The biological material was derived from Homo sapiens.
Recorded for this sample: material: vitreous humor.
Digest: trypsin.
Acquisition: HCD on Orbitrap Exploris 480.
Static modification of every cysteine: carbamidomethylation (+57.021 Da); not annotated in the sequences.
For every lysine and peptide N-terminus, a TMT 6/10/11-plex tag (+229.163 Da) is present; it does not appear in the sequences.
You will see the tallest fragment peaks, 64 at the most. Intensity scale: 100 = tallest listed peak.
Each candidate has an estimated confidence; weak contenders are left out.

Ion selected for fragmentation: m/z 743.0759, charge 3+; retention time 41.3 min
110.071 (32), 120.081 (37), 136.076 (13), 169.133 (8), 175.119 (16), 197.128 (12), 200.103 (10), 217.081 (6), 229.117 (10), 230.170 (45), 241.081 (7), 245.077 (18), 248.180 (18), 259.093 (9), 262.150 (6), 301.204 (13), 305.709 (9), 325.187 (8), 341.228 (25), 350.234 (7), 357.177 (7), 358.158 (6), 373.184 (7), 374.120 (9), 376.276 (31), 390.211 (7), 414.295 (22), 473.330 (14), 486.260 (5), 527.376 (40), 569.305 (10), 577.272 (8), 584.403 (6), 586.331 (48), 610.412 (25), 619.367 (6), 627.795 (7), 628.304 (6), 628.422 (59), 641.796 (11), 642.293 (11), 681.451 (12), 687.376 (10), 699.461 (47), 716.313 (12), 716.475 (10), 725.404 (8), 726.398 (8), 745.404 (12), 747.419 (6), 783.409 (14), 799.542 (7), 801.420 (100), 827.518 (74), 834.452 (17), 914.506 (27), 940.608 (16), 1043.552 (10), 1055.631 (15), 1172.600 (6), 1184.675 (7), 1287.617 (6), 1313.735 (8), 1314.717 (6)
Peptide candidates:
- AILTAQLDEELGGTPVQSR	0.99
Chemical formula: C93[13C]4H164N25[15N]O33
Theoretical neutral mass: 2226.2059 Da
Error: +0.0 ppm
From protein: Gelsolin (GSN, P06396)
Position in protein: 507-525
Residues whose order the peaks leave open: P15-V16
Matched peaks:
int. PV-CO	169.13
y1	175.12
int. PV	197.13
int. AQ	200.10
int. DE-CO	217.08
int. LD	229.12
intact tag	230.17
int. EE-H2O	241.08
int. DE	245.08
int. EE	259.09
y2	262.15
b1	301.20
int. PVQ	325.19
int. QLD	357.18
y3-NH3	373.18
int. DEE	374.12
y3	390.21
b2	414.30
b3	527.38
y5-NH3	569.31
y5	586.33
b4-H2O	610.41
b4	628.42
b5-H2O	681.45
y6	687.38
b5	699.46
y7-H2O	726.40
y8-H2O	783.41
y8	801.42
b6	827.52
y9	914.51
b7	940.61
y10	1043.55
b8	1055.63
y11	1172.60
b9	1184.68
y12	1287.62
b10	1313.74